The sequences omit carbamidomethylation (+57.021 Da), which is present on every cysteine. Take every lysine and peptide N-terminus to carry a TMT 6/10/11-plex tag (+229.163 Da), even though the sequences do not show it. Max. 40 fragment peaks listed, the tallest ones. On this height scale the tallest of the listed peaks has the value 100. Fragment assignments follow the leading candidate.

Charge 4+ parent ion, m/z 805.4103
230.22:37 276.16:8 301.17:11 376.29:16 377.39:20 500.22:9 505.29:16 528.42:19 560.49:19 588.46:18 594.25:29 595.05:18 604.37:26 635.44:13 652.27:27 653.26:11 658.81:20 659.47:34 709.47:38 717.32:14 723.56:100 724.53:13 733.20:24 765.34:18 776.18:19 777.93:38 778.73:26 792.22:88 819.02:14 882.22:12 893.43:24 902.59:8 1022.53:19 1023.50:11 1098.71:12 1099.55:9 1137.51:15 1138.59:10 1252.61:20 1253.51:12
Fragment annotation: 276.16 y2+ | 301.17 a1+ | 505.29 y4+ | 604.37 b3+ | 652.27 y5+ | 653.26 y5+ 13C | 658.81 b7++ | 717.32 b4+ | 723.56 b8++ | 733.20 b14+++ | 765.34 y6+ | 776.18 b15+++ | 792.22 b9++ | 819.02 y13++ or b16+++ | 882.22 b11-H2O++ | 893.43 y7+ | 1022.53 y8+ | 1023.50 y8+ 13C | 1137.51 y9+ | 1138.59 y9+ 13C | 1252.61 y10+ | 1253.51 y10+ 13C
What it could be:
1. VCDLLKEEHPTWDDEQLFQTTR [very high]
Mods: only the fixed ones
Bonds covered: 13 of 21
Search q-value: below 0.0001
Protein match: Prostaglandin G/H synthase 1 (Ptgs1, P22437)
Species: Mus musculus
Order not shown by the fragments: V1-D3, L5-E7, P10-W12, Q19-T20, T21-R22

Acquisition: Sample from Mus musculus. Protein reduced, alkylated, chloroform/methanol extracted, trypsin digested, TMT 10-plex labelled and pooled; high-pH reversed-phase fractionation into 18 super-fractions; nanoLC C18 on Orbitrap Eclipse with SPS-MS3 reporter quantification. The proteins had been digested by trypsin. Instrument used: Orbitrap Eclipse. Fragment m/z values are accurate only to about 0.5.